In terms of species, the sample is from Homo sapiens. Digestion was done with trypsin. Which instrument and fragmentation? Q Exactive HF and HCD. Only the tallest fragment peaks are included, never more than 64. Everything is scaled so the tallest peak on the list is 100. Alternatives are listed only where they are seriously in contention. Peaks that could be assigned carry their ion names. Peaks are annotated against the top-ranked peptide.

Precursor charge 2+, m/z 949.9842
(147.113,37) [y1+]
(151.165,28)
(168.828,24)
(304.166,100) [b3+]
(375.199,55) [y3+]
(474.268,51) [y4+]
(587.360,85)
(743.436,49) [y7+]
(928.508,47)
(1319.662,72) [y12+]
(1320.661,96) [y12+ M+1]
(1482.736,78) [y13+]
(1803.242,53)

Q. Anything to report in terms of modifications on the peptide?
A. No, none to report.

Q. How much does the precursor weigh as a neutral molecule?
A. The value is 1897.954 Da, the product of (m/z − 1.00728) and 2.

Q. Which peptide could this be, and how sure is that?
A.
1. GVFLYFEDNAGVIVNNK (firm)

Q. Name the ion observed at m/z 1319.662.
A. m/z: 1319.662 | Ion: y12+ | Description: the last 12 residues (FEDNAGVIVNNK), charge 1+

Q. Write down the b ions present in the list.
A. b3.